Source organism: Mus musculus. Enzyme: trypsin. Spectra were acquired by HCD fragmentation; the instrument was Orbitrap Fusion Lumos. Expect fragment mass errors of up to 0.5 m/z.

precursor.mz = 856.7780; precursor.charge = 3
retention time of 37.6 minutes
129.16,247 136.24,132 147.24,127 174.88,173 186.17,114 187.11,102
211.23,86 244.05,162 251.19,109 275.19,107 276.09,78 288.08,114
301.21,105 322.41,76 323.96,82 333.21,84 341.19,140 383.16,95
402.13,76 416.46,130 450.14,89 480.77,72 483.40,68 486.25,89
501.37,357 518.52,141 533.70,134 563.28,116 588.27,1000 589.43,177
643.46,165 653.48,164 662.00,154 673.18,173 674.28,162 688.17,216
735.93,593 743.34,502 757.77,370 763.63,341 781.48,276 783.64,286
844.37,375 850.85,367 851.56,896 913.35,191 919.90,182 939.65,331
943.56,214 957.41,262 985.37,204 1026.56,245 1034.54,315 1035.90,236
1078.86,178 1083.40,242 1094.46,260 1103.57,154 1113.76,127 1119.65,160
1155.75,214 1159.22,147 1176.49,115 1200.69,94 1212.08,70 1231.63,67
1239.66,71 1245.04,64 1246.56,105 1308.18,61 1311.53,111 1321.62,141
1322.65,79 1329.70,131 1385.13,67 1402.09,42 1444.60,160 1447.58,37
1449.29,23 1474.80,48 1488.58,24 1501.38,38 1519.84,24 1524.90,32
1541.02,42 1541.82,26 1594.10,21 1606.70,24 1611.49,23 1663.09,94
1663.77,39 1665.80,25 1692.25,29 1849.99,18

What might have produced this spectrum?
{"QDNRETIELTEDGKPLEVPEKK": 0.99}

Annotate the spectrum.
129.16 -> y(1)-18, 147.24 -> y(1), 244.05 -> b(2), 251.19 -> y(4)^2+, 275.19 -> y(2), 322.41 -> b(5)^2+, 341.19 -> b(3)-17, 483.40 -> y(4)-18, 486.25 -> a(4), 501.37 -> y(4), 643.46 -> b(5), 850.85 -> precursor-18^3+, 913.35 -> y(16)^2+, 939.65 -> y(8), 985.37 -> b(17)^2+, 1034.54 -> b(18)^2+, 1083.40 -> b(19)^2+, 1200.69 -> b(10), 1239.66 -> y(11), 1311.53 -> b(11)-18, 1329.70 -> b(11), 1444.60 -> b(12)

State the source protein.
Vesicular glutamate transporter 2 (Slc17a6, Q8BLE7), residues 35 to 56.

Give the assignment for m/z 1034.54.
m/z 1034.54 is due to b(18)^2+, that is, the first 18 residues (QDNRETIELTEDGKPLEV), charge 2+.